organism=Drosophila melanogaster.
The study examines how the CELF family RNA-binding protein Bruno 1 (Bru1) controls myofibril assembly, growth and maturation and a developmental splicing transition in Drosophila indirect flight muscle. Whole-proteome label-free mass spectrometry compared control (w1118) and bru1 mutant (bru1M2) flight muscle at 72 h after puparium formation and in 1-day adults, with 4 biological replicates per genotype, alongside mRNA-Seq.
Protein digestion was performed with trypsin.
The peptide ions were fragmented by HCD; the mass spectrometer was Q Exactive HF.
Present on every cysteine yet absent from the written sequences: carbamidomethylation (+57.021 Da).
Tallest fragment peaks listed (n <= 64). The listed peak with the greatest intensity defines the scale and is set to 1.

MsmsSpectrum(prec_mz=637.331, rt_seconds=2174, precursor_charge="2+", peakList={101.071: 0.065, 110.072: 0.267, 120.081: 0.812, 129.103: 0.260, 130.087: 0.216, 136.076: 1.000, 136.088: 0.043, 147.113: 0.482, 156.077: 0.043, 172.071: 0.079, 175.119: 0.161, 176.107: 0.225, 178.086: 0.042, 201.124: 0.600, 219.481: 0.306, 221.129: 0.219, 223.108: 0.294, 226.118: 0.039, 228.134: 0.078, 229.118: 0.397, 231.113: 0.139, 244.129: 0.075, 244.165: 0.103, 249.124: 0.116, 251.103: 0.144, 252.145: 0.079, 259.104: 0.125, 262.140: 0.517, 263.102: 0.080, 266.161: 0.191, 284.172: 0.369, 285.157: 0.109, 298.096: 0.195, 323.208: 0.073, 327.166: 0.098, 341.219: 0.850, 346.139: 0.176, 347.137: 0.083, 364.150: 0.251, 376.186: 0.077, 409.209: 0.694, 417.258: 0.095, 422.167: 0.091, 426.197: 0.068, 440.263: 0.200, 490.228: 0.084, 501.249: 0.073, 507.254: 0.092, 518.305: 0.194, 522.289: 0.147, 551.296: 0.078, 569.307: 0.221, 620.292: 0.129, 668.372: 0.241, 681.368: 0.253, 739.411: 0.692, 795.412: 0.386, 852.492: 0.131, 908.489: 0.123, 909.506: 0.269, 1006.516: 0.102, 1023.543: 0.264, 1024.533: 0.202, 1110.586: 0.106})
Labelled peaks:
147.113: y1 +K
284.172: y2 +H
440.263: y4 +GV
569.307: y5 +E
668.372: y6 +V
739.411: y7 +A
852.492: y8 +L
909.506: y9 +G
1110.586: y11 +SN
251.103: b2 +YS
422.167: b4 +NG
129.103: y1-H2O
130.087: y1-NH3
266.161: y2-H2O
551.296: y5-H2O
347.137: b3-H2O
223.108: a2
259.104: int(SNG)
285.157: int(NGL)
341.219: int(GLAV)
110.072: imm H
136.076: imm Y
Ranked matches:
1. YSNGLAVEGVHK: 0.99
Formula: C56H88N16O18 | Calculated monoisotopic mass: 1272.6463 Da | Matched intensity: 45% | Backbone bonds with an ion: 10 of 11 | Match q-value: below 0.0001 | Stretches of unproven order: G9-V10